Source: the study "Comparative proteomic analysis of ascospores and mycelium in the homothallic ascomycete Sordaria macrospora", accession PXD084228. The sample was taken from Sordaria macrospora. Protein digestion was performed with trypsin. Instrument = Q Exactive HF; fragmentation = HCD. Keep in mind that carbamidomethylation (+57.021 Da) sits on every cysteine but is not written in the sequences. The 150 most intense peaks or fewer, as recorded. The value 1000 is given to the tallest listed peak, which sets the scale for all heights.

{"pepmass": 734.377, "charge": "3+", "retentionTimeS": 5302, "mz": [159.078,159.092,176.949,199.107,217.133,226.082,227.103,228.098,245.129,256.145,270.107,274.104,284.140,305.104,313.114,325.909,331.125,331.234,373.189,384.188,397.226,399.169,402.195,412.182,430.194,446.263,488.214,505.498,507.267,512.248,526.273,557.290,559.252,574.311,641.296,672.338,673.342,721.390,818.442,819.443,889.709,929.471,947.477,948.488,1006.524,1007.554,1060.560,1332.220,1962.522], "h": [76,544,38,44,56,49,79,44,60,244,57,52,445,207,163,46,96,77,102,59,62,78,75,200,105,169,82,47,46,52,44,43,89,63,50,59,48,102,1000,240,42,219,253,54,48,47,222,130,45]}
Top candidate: DGTGVLSIDPWLEPFQDALK
Posterior probability: 99%
Modified residues: none
Chemical formula: C101H153N23O32
Share of listed intensity explained: 83%
Bond coverage: 9 of 19
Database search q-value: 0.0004
From protein: 1,4-alpha-glucan-branching enzyme (SMACR_04163, A0A8S8ZS78)
Position in protein: 27-46
Taxon: Sordaria macrospora
Observed mass: 2200.109 Da
Order not fixed by the main ion series: D1-T3, L6-W11, F15-Q16, A18-K20
Identified fragments: 331.234 = y3 +ALK, 446.263 = y4 +D, 721.390 = y6 +FQ, 818.442 = y7 +P, 947.477 = y8 +E, 1060.560 = y9 +L, 274.104 = b3 +DGT, 331.125 = b4 +G, 430.194 = b5 +V, 557.290 = y5-NH3, 929.471 = y8-H2O, 1006.524 = y18-NH3 2+, 313.114 = b4-H2O, 412.182 = b5-H2O, 159.078 = int(GT), 199.107 = int(EP-CO), 217.133 = int(PF-CO), 227.103 = int(EP), 245.129 = int(PF), 256.145 = int(PW-CO), 284.140 = int(PW), 373.189 = int(PFQ), 397.226 = int(PWL), 399.169 = int(DPW), 488.214 = int(PFQD), 512.248 = int(IDPW), 559.252 = int(PFQDA), 672.338 = int(PFQDAL), 159.092 = W immonium, 673.342 = int(PFQDAL) M+1, 819.443 = y7 M+1, 948.488 = y8 M+1